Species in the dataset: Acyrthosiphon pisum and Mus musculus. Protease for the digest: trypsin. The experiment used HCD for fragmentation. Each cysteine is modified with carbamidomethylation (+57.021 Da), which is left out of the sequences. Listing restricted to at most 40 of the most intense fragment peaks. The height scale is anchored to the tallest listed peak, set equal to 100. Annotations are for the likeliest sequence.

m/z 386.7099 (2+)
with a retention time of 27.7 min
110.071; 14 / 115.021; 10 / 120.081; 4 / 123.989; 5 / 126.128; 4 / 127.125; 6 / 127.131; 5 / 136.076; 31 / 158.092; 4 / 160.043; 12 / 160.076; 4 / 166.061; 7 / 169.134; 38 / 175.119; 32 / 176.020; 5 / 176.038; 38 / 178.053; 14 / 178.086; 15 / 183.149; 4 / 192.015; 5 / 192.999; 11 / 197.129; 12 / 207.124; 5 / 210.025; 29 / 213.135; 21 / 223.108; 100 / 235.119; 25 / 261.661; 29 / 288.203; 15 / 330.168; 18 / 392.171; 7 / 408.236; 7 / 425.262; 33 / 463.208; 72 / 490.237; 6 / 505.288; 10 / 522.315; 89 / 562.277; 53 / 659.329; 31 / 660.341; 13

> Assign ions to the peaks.
175.119 -> y1, 392.171 -> y3, 463.208 -> y4, 562.277 -> y5, 659.329 -> y6, 330.168 -> y6++, 158.092 -> y1-NH3, 183.149 -> a2

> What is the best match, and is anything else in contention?
IPVAGCR (confidence 99%)